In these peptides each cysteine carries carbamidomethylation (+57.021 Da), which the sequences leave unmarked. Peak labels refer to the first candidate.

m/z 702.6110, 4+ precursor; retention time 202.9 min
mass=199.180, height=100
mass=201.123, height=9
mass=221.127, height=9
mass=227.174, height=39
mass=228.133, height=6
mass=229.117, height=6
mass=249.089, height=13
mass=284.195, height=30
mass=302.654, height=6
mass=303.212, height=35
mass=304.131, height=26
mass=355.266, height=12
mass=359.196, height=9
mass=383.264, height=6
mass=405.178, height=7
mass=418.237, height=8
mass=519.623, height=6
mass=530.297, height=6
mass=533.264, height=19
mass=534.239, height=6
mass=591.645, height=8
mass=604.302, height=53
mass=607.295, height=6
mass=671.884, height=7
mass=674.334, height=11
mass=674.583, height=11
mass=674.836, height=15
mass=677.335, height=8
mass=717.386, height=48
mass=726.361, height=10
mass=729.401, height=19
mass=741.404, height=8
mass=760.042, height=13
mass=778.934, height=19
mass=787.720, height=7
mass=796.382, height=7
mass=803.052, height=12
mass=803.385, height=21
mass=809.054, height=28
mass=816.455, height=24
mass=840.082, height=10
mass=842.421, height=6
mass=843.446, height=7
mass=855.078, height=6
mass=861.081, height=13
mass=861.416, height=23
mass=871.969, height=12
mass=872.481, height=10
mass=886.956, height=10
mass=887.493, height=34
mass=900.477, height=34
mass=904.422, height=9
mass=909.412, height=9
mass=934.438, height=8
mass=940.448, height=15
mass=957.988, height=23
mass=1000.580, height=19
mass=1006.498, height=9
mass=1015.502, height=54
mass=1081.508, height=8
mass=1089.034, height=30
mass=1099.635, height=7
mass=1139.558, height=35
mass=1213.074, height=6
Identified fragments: y2+ 303.212 | y3+ 418.237 | y4+ 533.264 | y5+ 604.302 | y5++ 302.654 | y6+ 717.386 | y6++ 359.196 | y7+ 816.455 | y8+ 887.493 | y9+ 1000.580 | y10+ 1099.635 | y12++ 671.884 | y13++ 729.401 | y14++ 778.934 | y14+++ 519.623 | y15++ 843.446 | y16++ 871.969 | y17++ 900.477 | y18++ 957.988 | y19++ 1015.502 | y19+++ 677.335 | y20++ 1089.034 | y20+++ 726.361 | y21++ 1139.558 | y21+++ 760.042 | y22++ 1213.074 | y22+++ 809.054 | y24+++ 861.081 | y25++++ 674.334 | b2+ 227.174 | b3+ 284.195 | b4+ 383.264 | b5+ 530.297 | b17++ 904.422 | y19-H2O++ 1006.498 | a2+ 199.180 | a4+ 355.266 | EV-CO internal 201.123 | EV internal 229.117 | M(+15.99)T internal 249.089 | GVM(+15.99) internal 304.131 | GVM(+15.99)T internal 405.178 | y25++++ iso1 674.583 | y25++++ iso2 674.836 | y24+++ iso1 861.416
Candidate: IIGVM(+15.99)TFDDGGEVDDKVIAVLADDKR
P(correct): 0.99
Modified residues: oxidation on M5
Intensity explained: 84%
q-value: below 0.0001
Stretches of unproven order: D15-K16, K25-R26

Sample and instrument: Experimental condition: organism: Synechococcus; treatment: cyanophage infection. The peptides result from digestion with trypsin. Fragmentation: HCD; instrument: Q Exactive.